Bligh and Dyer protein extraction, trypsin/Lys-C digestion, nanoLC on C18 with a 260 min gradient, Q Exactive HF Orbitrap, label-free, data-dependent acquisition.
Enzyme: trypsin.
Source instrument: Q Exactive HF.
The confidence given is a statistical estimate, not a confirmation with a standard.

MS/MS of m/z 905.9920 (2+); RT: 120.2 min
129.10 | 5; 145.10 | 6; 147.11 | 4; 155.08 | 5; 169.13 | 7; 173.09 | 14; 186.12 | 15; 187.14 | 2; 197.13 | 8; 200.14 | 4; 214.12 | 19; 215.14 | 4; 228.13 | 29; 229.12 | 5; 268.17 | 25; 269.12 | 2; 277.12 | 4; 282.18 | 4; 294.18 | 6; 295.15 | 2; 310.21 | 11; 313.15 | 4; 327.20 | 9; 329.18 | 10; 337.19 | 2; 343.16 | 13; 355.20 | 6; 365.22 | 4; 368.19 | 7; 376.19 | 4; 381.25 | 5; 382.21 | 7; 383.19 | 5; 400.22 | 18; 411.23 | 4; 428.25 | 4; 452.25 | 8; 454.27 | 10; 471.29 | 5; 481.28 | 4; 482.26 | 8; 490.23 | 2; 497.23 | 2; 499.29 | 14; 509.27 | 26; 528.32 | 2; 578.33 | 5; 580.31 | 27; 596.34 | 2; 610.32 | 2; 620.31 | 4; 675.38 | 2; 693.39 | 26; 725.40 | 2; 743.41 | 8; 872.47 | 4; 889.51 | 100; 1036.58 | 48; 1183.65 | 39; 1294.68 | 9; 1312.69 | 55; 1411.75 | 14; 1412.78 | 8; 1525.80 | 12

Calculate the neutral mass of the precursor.
From (m/z − 1.00728) × 2 we get 1809.969 Da.

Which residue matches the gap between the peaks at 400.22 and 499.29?
Gap of 99.07 observed, consistent with residue mass 99.07 for valine (V).

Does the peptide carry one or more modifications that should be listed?
No, nothing to report.

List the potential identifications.
ATINVEFFPVLAGSAFK
Probability: 99%
Next best: none

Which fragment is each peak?
y1 = 147.11, y2 = 294.18, y3 = 365.22, y4 = 452.25, y5 = 509.27, y6 = 580.31, y7 = 693.39, y9 = 889.51, y10 = 1036.58, y11 = 1183.65, y12 = 1312.69, y13 = 1411.75, y14 = 1525.80, b2 = 173.09, b4 = 400.22, b5 = 499.29, y1-H2O = 129.10, y7-H2O = 675.38, y12-H2O = 1294.68, b2-H2O = 155.08, b3-H2O = 268.17, b4-H2O = 382.21, b4-NH3 = 383.19, b5-H2O = 481.28, b5-NH3 = 482.26, b6-H2O = 610.32, a2 = 145.10, a5 = 471.29, int(PV-CO) = 169.13, int(NV-CO) = 186.12, int(TI-CO) = 187.14, int(PV) = 197.13, int(IN-CO) = 200.14, int(NV) = 214.12, int(TI) = 215.14, int(IN) = 228.13, int(VE) = 229.12, int(EF) = 277.12, int(FF) = 295.15, int(PVL) = 310.21, int(INV) = 327.20, int(TIN) = 329.18, int(NVE) = 343.16, int(VEF) = 376.19, int(PVLA) = 381.25, int(TINV) = 428.25, int(NVEF) = 490.23

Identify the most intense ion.
m/z 889.51 is identified as y9, representing the last 9 residues (PVLAGSAFK), charge 1+.

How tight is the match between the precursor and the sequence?
The error is +1.6 ppm, given a calculated m/z of 905.9905.

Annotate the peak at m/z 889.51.
That's y9 at m/z 889.51, in other words the last 9 residues (PVLAGSAFK), charge 1+.

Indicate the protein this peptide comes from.
Elongation factor G (fusA, Q8DVV4), residues 247 to 263.